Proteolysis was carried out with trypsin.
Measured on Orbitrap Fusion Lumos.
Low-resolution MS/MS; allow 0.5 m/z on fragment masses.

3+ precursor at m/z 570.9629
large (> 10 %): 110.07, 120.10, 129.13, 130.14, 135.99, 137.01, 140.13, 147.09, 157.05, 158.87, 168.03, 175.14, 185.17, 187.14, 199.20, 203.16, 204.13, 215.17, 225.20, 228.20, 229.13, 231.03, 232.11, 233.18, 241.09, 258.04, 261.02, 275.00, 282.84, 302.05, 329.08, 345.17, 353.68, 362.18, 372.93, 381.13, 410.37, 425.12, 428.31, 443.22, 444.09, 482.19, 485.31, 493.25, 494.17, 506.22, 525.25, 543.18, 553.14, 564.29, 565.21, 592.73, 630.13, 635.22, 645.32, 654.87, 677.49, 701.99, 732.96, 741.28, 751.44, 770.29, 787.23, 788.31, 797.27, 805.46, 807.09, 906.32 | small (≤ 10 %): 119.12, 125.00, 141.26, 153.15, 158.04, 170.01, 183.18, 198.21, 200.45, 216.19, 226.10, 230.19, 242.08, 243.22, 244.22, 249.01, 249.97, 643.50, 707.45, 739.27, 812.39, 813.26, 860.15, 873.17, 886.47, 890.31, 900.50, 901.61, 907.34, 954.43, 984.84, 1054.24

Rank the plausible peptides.
  TEADKLFTQLAMSGAK	0.99

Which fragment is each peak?
y1 at 147.09 | y4 at 362.18 | y5 at 493.25 | y6 at 564.29 | y6(2+) at 282.84 | y7 at 677.49 | b2 at 231.03 | b3 at 302.05 | y1-H2O at 129.13 | y4-NH3 at 345.17 | a2 at 203.16 | immonium F at 120.10 | y6 isotope at 565.21

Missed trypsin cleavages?
1 skipped, after K5.

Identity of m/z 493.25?
m/z 493.25: y5, the last 5 residues (MSGAK), charge 1+.

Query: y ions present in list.
y1, y4, y5, y6 and y7.

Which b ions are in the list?
b2 and b3.